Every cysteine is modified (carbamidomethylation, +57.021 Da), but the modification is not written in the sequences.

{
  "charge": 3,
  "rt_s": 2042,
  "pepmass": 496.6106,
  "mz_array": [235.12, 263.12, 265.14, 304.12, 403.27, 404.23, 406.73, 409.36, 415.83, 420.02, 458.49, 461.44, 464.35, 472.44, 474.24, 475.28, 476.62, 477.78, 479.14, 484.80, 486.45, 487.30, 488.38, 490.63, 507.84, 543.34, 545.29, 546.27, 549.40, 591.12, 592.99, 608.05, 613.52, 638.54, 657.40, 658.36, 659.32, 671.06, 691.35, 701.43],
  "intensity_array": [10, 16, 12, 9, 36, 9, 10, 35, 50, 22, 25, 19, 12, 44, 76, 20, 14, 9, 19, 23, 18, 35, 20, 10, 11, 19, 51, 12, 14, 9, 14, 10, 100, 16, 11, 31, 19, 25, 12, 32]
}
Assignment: FDKRPADLAAVER
Reliability: 99%
Mods: none
Precursor error: +13.9 ppm
Share of listed intensity explained: 65%
Bonds covered: 9 of 12
Precursor neutral mass: 1486.810 Da
Peak identities:
  235.12 a2
  263.12 b2
  304.12 y2
  403.27 y3
  404.23 y3 isotope
  406.73 b7-H2O++
  409.36 y11+++
  415.83 b7++
  472.44 b8++
  474.24 y4
  475.28 y4 isotope
  490.63 precursor-H2O+++
  507.84 b9++
  543.34 b10++
  545.29 y5
  546.27 y5 isotope
  549.40 y10++
  592.99 b11++
  613.52 y11++
  657.40 b12++
  658.36 y6
  671.06 y12++

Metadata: Conditions of this sample: organism: Azotobacter chroococcum; strain: NCIMB 8003; material: cells. The enzyme used for digestion was trypsin. Peptides were fragmented with CID and the spectra were recorded on Orbitrap Fusion. MS2 resolution: low (0.5 m/z tolerance).